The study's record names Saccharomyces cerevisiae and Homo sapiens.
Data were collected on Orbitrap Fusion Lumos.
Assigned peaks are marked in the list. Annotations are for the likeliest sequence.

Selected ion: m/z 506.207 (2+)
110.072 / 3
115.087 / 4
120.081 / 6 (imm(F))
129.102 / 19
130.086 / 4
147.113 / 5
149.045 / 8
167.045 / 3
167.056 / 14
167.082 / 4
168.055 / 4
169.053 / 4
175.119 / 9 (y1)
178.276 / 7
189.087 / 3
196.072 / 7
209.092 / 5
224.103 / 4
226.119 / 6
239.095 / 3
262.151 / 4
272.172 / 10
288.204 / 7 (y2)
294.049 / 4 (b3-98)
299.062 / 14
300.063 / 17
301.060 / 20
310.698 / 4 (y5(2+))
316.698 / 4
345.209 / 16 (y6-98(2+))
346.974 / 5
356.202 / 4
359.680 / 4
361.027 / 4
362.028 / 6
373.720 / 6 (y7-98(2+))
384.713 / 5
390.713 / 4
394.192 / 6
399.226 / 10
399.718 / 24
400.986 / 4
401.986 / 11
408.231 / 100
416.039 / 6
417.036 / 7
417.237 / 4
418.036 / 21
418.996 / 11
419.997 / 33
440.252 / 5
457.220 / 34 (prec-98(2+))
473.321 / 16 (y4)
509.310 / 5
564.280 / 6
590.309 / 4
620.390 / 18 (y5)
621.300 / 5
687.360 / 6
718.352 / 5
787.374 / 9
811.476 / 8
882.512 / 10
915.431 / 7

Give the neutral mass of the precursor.
Subtract 1.00728 from the m/z and multiply the result by 2: 1010.399 Da.

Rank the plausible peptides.
S[+79.9663]GS[+79.9663]FGKLR
Conf.: very high, 99%
Next best: none found